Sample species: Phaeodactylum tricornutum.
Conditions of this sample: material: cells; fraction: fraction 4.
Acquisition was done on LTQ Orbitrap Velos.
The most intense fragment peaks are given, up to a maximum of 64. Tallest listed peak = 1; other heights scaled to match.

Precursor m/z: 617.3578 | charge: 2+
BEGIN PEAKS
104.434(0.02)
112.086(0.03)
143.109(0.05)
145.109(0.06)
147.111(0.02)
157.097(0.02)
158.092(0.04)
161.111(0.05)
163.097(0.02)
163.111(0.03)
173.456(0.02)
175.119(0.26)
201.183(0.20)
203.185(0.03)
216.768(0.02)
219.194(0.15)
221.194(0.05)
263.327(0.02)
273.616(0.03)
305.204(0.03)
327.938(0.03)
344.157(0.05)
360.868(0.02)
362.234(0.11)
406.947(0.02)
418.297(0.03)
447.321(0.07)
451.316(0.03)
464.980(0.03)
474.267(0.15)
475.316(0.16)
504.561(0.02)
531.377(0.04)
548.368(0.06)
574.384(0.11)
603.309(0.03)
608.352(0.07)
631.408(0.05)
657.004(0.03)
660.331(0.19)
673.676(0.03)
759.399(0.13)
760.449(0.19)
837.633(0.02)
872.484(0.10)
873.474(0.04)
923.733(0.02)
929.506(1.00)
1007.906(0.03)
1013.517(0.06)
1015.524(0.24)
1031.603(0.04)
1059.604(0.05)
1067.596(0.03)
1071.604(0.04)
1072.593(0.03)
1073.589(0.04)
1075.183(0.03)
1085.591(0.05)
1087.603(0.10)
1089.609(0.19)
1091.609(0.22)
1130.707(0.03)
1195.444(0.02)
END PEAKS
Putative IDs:
1) [iTRAQ8plex]-GLVGELGER: 99%
Formula: C46[13C]7H92N15[15N]O17; Mass error: -1.7 ppm; Neutral mass: 1232.701 Da
Fragment ions:
112.086	R-NH3 immonium
158.092	y1-NH3
175.119	y1
344.157	y3-NH3
362.234	b1
447.321	a2
474.267	y4
475.316	b2
574.384	b3
603.309	y5
608.352	p-H2O++
631.408	b4
660.331	y6
759.399	y7
760.449	b5
872.484	y8
873.474	y8 M+1
1031.603	a8
1059.604	b8